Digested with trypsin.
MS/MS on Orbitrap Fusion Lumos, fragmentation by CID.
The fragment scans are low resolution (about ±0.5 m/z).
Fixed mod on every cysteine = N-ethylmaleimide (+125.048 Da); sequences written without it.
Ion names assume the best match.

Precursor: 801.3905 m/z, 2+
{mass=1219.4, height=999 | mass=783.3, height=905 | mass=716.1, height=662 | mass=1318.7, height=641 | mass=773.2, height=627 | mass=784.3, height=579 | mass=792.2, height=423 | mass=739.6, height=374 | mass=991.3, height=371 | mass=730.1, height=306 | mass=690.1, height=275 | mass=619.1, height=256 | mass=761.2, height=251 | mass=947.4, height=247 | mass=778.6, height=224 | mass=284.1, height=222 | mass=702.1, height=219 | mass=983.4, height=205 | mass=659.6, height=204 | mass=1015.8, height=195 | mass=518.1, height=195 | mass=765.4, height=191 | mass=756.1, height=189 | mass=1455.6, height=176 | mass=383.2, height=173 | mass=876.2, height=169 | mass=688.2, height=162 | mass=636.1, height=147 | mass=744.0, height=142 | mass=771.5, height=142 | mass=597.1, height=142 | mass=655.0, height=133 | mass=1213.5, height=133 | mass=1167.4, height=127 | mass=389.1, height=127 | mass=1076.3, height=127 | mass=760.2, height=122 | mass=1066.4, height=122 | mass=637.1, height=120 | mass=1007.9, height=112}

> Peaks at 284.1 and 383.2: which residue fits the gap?
Here the gap is 99.1, a match for valine (V) with its residue mass of 99.1.

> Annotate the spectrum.
389.1 [y3], 518.1 [y4], 619.1 [y5], 690.1 [y6], 761.2 [y7], 876.2 [y8], 991.3 [y9], 1219.4 [y10], 1318.7 [y11], 659.6 [y11++], 716.1 [y12++], 773.2 [y13++], 284.1 [b3], 383.2 [b4], 983.4 [b9], 1213.5 [b11], 1455.6 [b13], 1066.4 [b10-H2O], 792.2 [parent-H2O++]

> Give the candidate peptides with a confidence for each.
GIIVCDDAATEELK
Match probability: 99%

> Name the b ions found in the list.
b3, b4, b9, b11 and b13.

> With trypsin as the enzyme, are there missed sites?
No, none.

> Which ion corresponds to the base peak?
The ion at m/z 1219.4 is y10, corresponding to the last 10 residues (CDDAATEELK), charge 1+.

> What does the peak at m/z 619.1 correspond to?
mz=619.1; ion=y5; description=the last 5 residues (TEELK), charge 1+